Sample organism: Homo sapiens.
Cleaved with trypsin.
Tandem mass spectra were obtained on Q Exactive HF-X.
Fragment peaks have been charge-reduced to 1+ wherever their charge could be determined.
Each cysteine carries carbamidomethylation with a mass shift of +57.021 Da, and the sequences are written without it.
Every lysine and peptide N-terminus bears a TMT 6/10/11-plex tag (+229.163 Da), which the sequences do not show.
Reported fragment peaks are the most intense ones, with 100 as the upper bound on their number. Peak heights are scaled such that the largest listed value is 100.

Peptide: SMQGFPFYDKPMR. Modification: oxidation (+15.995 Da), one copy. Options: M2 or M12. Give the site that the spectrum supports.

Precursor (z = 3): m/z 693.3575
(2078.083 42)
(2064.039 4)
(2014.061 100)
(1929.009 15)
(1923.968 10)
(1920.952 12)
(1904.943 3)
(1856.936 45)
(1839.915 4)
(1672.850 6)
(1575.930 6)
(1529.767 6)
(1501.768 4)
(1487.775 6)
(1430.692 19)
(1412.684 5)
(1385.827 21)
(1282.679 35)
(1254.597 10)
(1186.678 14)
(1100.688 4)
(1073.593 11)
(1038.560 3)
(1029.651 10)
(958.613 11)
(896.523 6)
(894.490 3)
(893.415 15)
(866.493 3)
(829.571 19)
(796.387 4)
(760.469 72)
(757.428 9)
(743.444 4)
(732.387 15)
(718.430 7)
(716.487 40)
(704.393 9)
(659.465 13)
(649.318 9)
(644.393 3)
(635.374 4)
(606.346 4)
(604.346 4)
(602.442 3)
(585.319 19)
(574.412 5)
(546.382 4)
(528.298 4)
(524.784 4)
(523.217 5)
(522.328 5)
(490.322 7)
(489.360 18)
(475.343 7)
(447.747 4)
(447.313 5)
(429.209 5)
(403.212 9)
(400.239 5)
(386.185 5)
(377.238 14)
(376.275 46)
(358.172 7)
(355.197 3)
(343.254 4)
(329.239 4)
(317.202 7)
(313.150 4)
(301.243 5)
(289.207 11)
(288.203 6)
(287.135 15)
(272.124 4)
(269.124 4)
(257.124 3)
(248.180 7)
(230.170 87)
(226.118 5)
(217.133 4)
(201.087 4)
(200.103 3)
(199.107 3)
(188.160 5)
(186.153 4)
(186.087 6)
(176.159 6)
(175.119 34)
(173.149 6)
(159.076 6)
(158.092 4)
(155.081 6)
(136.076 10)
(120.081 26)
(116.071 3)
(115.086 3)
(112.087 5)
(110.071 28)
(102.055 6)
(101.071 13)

The position is M2, as in SM[Oxidation]QGFPFYDKPMR. With the modification on M2 there is a fit to y3 at 403.212, y4 at 760.469 and y8 at 1282.679; with it on M12 there is not.

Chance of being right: 99%
Explained peaks: [(101.071, "imm Q"), (112.087, "imm R-NH3"), (120.081, "imm F"), (136.076, "imm Y"), (158.092, "y1-NH3"), (175.119, "y1"), (230.170, "cleaved tag"), (289.207, "a1"), (317.202, "b1"), (386.185, "y3-NH3"), (400.239, "b2-CH4SO"), (403.212, "y3"), (528.298, "b3-CH4SO"), (585.319, "b4-CH4SO"), (649.318, "b4"), (732.387, "b5-CH4SO"), (743.444, "y4-NH3"), (760.469, "y4"), (796.387, "b5"), (1038.560, "y6"), (1254.597, "b9-CH4SO"), (1282.679, "y8")]